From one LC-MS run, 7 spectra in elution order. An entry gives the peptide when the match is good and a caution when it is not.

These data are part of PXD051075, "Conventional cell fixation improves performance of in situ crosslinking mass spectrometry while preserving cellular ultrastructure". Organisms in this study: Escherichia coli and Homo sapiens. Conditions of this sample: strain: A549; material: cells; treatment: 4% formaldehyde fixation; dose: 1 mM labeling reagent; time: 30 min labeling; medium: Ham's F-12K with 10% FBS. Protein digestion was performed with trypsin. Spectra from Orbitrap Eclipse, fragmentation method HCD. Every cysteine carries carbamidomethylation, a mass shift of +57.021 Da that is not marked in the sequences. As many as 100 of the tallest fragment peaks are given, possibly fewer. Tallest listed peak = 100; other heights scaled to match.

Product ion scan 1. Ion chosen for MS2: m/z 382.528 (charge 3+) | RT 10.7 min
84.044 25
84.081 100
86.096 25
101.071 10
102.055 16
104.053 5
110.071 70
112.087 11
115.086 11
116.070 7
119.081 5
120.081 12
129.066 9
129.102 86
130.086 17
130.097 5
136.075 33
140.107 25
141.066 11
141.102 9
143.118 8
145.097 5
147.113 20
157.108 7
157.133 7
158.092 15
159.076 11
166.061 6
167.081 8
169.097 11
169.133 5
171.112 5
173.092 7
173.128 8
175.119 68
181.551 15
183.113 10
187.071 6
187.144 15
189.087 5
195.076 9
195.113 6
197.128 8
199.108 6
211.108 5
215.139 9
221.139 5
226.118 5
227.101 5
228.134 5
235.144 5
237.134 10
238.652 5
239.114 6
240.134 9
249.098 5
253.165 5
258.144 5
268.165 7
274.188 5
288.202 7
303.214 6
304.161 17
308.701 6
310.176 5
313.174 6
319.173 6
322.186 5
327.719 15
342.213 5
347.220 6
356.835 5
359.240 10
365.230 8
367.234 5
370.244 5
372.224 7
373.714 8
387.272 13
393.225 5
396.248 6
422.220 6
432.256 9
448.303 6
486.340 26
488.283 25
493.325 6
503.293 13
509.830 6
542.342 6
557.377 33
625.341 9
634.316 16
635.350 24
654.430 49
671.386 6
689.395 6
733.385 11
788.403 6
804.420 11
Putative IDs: {"TQQYHK[Propionyl]ER": "75%", "other": "25%"}
Matched peaks: 84.044: immonium E-18, 101.071: immonium Q, 102.055: immonium E, 110.071: immonium H, 112.087: immonium R-17, 136.075: immonium Y, 157.108: y1-18, 158.092: y1-17, 175.119: y1, 304.161: y2, 313.174: y4^2+, 488.283: y3, 625.341: y4, 788.403: y5

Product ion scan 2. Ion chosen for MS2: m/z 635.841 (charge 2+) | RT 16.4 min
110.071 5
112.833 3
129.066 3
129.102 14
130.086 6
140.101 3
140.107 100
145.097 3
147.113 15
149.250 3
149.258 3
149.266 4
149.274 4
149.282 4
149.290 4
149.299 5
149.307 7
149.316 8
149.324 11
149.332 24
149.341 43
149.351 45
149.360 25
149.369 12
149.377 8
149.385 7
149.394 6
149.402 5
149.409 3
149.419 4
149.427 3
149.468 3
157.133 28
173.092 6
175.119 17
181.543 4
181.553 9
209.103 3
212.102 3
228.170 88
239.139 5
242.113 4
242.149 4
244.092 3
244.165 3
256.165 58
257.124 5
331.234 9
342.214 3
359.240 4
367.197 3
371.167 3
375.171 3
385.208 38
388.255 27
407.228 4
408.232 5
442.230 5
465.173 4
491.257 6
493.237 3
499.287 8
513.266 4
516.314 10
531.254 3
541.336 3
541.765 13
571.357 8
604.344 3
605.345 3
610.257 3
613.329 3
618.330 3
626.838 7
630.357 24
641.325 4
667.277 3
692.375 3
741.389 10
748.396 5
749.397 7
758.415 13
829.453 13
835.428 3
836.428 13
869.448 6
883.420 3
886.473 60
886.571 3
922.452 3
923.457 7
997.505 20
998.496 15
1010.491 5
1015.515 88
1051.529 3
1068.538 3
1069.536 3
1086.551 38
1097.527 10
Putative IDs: {"K[Propionyl]AEGAQNQGK[Propionyl]K": "90%"}
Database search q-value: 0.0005
Source protein: Ribosome-binding protein 1 (RRBP1, Q9P2E9)
Protein's organism: Homo sapiens
Residues whose order the peaks leave open: none
Matched peaks: 129.066: int GA, 129.102: y1-18, 130.086: y1-17, 147.113: y1, 157.133: a1, 228.170: a2, 239.139: b2-17, 242.149: int GK[Propionyl], 256.165: b2, 257.124: int GAQ, 331.234: y2, 367.197: b3-18, 371.167: int QNQ, 385.208: b3, 388.255: y3, 442.230: b4, 499.287: y4-17, 513.266: b5, 516.314: y4, 613.329: y5-17, 626.838: precursor-18^2+, 630.357: y5, 641.325: b6, 741.389: y6-17, 758.415: y6, 829.453: y7, 869.448: y8-17, 883.420: b8, 886.473: y8, 997.505: y9-18, 998.496: y9-17, 1015.515: y9, 1068.538: y10-18, 1069.536: y10-17, 1086.551: y10

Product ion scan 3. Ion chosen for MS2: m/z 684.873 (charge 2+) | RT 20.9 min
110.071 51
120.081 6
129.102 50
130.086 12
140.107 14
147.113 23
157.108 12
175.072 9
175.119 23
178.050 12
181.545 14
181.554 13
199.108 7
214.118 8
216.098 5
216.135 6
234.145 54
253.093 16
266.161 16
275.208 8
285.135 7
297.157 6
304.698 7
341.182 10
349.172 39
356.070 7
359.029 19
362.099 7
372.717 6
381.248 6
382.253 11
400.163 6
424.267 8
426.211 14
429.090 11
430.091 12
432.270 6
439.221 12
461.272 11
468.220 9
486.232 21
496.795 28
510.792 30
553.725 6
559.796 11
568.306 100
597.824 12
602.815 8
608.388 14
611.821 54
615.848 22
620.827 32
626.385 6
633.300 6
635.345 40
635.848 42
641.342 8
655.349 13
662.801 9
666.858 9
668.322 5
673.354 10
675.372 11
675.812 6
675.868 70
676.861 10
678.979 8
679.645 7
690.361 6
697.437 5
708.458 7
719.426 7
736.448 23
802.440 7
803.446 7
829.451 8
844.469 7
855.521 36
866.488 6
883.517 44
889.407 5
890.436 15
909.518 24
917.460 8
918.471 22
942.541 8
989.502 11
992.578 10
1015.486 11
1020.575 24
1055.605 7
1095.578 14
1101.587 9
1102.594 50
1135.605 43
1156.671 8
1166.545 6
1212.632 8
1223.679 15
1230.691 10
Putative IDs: {"RPAVK[Propionyl]QFHDSK": "90%"}
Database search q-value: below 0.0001
Source protein: Large ribosomal subunit protein eL20 (RPL18A, Q02543)
Protein's organism: Homo sapiens
Residues whose order the peaks leave open: P2-V4
Matched peaks: 110.071: immonium H, 120.081: immonium F, 129.102: y1-18, 130.086: y1-17, 147.113: y1, 216.135: y2-18, 234.145: y2, 253.093: int HD, 285.135: int FH, 304.698: b5^2+, 349.172: y3, 400.163: int FHD, 424.267: b4, 468.220: y4-18, 486.232: y4, 510.792: b8^2+, 559.796: b9-17^2+, 568.306: b9^2+, 597.824: y10-18^2+, 602.815: b10-18^2+, 608.388: b5, 611.821: b10^2+, 633.300: y5, 675.868: precursor-18^2+, 719.426: b6-17, 736.448: b6, 855.521: a7, 866.488: b7-17, 883.517: b7, 992.578: a8, 1020.575: b8, 1135.605: b9, 1212.632: y10

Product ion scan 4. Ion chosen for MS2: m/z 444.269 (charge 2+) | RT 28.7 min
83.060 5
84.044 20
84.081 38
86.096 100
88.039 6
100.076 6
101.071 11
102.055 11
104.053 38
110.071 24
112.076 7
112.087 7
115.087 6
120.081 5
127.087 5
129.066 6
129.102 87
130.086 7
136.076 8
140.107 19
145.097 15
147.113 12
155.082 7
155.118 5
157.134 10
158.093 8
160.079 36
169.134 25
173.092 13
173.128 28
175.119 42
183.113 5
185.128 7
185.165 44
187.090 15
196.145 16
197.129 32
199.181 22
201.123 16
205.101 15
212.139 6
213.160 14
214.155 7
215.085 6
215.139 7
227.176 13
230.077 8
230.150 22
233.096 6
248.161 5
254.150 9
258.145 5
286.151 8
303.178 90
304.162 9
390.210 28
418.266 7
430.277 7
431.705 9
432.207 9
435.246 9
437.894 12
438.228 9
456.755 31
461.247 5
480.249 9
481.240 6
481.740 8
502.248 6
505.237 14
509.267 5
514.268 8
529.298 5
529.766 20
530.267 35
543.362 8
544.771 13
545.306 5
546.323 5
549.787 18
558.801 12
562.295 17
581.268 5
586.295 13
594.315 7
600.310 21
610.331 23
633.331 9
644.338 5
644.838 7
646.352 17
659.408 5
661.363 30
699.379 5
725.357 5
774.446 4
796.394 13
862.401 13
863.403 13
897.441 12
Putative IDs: {"LLVTSQAR": "80%", "other": "20%"}
Matched peaks: 84.044: immonium Q-17, 86.096: immonium L/I, 101.071: immonium Q, 112.087: immonium R-17, 158.093: y1-17, 175.119: y1, 199.181: a2, 227.176: b2, 461.247: y4, 562.295: y5, 644.338: y6-17, 661.363: y6, 774.446: y7

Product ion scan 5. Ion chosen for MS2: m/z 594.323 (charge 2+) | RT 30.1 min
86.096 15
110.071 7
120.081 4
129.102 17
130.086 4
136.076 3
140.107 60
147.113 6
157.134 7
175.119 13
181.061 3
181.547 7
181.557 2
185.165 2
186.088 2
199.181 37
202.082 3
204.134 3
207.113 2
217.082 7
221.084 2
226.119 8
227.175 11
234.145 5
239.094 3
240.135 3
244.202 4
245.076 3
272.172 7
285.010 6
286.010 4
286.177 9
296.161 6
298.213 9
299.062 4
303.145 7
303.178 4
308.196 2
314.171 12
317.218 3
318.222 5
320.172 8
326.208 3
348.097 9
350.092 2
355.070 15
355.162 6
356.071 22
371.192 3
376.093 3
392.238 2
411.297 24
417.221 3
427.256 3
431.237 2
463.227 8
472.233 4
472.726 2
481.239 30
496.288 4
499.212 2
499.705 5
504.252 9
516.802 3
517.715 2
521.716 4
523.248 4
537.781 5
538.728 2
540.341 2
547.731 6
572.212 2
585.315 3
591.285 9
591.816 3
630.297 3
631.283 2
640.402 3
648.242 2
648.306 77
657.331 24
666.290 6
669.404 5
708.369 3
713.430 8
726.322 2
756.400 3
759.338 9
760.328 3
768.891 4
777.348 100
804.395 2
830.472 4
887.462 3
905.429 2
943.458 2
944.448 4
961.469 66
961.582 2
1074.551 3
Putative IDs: {"LLK[Propionyl]EGSSNQR": "90%"}
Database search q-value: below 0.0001
Source protein: Eukaryotic translation initiation factor 4 gamma 1 (EIF4G1, Q04637)
Protein's organism: Homo sapiens
Residues whose order the peaks leave open: none
Matched peaks: 86.096: immonium L/I, 175.119: y1, 199.181: a2, 202.082: int SN, 227.175: b2, 286.177: int K[Propionyl]E-28, 296.161: int K[Propionyl]E-18, 298.213: int LK[Propionyl], 303.178: y2, 314.171: int K[Propionyl]E, 371.192: int K[Propionyl]EG, 411.297: b3, 417.221: y3, 427.256: int LK[Propionyl]E, 472.233: y8-18^2+, 472.726: y8-17^2+, 481.239: y8^2+, 504.252: y4, 537.781: y9^2+, 540.341: b4, 585.315: precursor-18^2+, 591.285: y5, 630.297: y6-18, 631.283: y6-17, 648.306: y6, 759.338: y7-18, 760.328: y7-17, 777.348: y7, 943.458: y8-18, 944.448: y8-17, 961.469: y8, 1074.551: y9

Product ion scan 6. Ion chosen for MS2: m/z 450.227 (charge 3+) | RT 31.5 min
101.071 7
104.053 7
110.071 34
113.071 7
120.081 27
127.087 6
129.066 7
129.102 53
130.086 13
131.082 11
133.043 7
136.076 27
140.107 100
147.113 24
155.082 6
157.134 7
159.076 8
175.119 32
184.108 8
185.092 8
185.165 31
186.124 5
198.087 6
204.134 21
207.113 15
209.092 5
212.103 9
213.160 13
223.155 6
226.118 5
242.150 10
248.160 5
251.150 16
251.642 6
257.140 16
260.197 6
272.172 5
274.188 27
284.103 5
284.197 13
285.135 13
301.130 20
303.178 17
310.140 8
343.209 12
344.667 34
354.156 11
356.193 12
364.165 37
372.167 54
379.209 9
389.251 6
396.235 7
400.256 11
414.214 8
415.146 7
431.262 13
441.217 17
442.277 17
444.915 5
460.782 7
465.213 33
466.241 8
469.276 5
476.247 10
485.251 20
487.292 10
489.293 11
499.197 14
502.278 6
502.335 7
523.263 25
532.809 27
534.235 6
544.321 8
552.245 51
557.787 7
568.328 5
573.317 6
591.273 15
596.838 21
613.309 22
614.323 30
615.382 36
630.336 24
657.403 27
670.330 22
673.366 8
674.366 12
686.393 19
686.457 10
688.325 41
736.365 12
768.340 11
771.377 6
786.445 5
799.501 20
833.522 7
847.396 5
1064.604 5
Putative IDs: {"AYHLQK[Propionyl]STCGK": "90%"}
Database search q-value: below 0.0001
Source protein: Large ribosomal subunit protein eL37 (RPL37, P61927)
Protein's organism: Homo sapiens
Residues whose order the peaks leave open: A1-Y2
Matched peaks: 101.071: immonium Q, 110.071: immonium H, 129.102: y1-18, 130.086: y1-17, 133.043: immonium C(cam), 136.076: immonium Y, 147.113: y1, 186.124: y2-18, 204.134: y2, 207.113: a2, 354.156: b3-18, 364.165: y3, 372.167: b3, 379.209: int HLQ, 414.214: int YHL, 465.213: y4, 485.251: b4, 534.235: y5-18, 552.245: y5, 557.787: y9^2+, 613.309: b5, 736.365: y6, 847.396: y7-17

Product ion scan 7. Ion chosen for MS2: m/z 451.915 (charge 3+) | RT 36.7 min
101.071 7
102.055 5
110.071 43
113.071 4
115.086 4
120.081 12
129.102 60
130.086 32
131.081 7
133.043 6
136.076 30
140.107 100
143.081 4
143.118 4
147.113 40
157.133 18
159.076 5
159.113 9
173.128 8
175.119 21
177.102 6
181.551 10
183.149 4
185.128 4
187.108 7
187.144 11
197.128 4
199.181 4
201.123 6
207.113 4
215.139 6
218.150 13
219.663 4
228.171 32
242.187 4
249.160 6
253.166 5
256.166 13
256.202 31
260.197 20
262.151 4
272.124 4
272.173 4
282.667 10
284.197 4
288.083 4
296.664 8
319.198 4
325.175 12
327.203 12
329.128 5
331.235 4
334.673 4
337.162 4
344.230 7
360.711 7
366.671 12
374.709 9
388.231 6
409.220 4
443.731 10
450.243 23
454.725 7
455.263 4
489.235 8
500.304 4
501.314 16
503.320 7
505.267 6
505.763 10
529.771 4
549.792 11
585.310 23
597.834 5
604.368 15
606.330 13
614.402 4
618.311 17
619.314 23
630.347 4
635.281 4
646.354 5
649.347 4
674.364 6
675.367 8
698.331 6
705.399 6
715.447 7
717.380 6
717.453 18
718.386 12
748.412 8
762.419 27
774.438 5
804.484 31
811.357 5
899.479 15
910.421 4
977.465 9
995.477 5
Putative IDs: {"K[Propionyl]AAQHGVCSVLK": "55%", "[Propionyl]-KAAQHGVCSVLK": "35%"}
The site of the modification is ambiguous.
Source protein: RRP12-like protein (RRP12, Q5JTH9)
Protein's organism: Homo sapiens
Matched peaks, taking the likeliest candidate: 101.071: immonium Q, 110.071: immonium H, 129.102: y1-18, 130.086: y1-17, 133.043: immonium C(cam), 147.113: y1, 157.133: a1, 215.139: y4-17^2+, 228.171: a2, 242.187: y2-18, 256.166: b2, 260.197: y2, 296.664: b5^2+, 325.175: b6^2+, 327.203: b3, 337.162: int AQH, 374.709: b7^2+, 450.243: y8^2+, 454.725: b8^2+, 455.263: b4, 489.235: b9-18^2+, 505.267: y9-18^2+, 505.763: y9-17^2+, 549.792: y10^2+, 585.310: y11^2+, 606.330: y5, 649.347: b6, 705.399: y6, 748.412: b7, 762.419: y7, 899.479: y8, 977.465: b9-18, 995.477: b9